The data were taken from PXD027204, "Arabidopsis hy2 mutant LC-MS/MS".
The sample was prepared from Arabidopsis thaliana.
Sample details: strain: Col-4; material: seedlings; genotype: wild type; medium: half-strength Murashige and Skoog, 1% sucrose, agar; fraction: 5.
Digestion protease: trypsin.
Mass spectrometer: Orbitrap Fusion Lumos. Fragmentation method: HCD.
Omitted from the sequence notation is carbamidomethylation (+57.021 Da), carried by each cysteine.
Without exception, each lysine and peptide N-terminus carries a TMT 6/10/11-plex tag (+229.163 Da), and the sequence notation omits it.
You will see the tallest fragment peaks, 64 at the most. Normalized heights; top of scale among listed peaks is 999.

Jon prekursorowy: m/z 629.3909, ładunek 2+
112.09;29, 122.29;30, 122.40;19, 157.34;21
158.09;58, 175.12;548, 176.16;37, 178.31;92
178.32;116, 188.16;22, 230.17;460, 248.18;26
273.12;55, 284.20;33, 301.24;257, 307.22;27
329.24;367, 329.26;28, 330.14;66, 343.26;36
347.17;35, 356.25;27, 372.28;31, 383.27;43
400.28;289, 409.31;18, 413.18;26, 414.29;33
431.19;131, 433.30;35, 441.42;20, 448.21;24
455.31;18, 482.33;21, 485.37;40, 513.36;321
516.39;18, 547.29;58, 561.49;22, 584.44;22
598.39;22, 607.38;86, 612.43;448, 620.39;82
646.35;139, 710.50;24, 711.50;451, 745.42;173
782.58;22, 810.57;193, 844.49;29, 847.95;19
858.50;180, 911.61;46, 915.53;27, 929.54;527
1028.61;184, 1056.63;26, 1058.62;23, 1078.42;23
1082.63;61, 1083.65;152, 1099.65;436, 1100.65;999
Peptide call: VALVVVTGDR [firm, 99%]
Mods: only the fixed ones; Error: +1.4 ppm; Intensity explained: 66%; Cleavages seen: 8 of 9; Observed mass: 1256.767 Da; Residues the ladder does not order: G8-D9
Interpreted peaks:
112.09  immonium R-NH3
158.09  y1-NH3
175.12  y1
230.17  cleaved tag
273.12  y2-NH3
284.20  internal ALV
301.24  a1
329.24  b1
330.14  y3-NH3
347.17  y3
372.28  a2
383.27  internal ALVV
400.28  b2
431.19  y4-NH3
448.21  y4
485.37  a3
513.36  b3
547.29  y5
584.44  a4
612.43  b4
620.39  precursor-H2O^2
646.35  y6
711.50  b5
745.42  y7
810.57  b6
858.50  y8
911.61  b7
929.54  y9
1083.65  b9